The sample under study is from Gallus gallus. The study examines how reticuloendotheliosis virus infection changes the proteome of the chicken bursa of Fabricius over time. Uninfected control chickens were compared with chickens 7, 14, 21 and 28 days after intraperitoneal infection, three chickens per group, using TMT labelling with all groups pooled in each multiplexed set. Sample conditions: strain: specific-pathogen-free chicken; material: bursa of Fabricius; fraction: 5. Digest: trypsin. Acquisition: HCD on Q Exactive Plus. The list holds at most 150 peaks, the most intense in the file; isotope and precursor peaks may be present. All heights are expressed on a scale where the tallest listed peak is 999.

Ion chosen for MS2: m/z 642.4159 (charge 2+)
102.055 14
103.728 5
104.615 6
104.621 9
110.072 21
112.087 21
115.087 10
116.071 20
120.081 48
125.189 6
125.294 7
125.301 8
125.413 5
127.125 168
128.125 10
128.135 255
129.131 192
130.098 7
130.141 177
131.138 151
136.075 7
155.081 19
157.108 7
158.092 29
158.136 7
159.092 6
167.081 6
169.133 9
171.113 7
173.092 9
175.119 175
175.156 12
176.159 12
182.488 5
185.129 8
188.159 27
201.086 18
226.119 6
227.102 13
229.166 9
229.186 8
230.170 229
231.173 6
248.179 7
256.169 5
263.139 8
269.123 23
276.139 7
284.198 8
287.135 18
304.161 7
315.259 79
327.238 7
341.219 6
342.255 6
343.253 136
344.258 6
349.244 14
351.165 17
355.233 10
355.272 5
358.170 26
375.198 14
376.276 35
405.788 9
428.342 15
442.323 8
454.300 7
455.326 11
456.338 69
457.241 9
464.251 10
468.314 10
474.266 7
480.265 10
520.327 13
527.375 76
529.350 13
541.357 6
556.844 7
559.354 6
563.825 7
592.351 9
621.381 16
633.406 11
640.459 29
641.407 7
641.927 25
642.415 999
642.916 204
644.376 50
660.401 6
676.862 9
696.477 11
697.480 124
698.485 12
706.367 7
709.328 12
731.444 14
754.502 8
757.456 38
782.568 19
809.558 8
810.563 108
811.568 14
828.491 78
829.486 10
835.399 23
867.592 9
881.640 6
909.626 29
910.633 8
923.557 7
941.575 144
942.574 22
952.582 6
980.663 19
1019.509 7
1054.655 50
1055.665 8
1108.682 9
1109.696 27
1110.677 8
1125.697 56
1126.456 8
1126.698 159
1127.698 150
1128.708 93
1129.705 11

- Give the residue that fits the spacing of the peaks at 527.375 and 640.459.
  The interval measures 113.084 and matches leucine or isoleucine (L/I), residue mass 113.084.

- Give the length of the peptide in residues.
  Number of residues: 10.

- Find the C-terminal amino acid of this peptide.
  Arginine (R)

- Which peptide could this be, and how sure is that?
  (+229.16)-LLALGLVAER
Reliability: 99%

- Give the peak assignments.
  y(1)+ (175.119); y(2)+ (304.161); y(3)+ (375.198); y(4)+ (474.266); y(6)+ (644.376); y(7)+ (757.456); y(8)+ (828.491); y(9)+ (941.575); b(1)+ (343.253); b(2)+ (456.338); b(3)+ (527.375); b(4)+ (640.459); b(5)+ (697.480); b(6)+ (810.563); b(7)+ (909.626); b(8)+ (980.663); y(1)-H2O+ (157.108); y(1)-NH3+ (158.092); y(2)-NH3+ (287.135); y(3)-NH3+ (358.170); y(4)-NH3+ (457.241); y(9)-H2O+ (923.557); a(1)+ (315.259); a(2)+ (428.342); a(6)+ (782.568); a(7)+ (881.640); precursor-H2O++ (633.406); precursor++ (642.415); int(LG) (171.113); int(AE-CO) (173.092); int(LA) (185.129); int(AE) (201.086); int(LGL) (284.198); int(GLVA) (341.219); int(LALG) (355.233); imm. E (102.055); imm. R-NH3 (112.087); whole tag (230.170); tag reporter (127.125); tag reporter (128.125); tag reporter (128.135); tag reporter (129.131); tag reporter (130.141); tag reporter (131.138); whole tag M+1 (231.173); b(1)+ M+1 (344.258); precursor++ M+1 (642.916); b(5)+ M+1 (698.485); b(6)+ M+1 (811.568); b(7)+ M+1 (910.633); y(9)+ M+1 (942.574)

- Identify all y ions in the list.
  y1, y2, y3, y4, y6, y7, y8 and y9.

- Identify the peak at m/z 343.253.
  The peak at m/z 343.253 is assigned to b(1)+, which represents the first residue (L), charge 1+.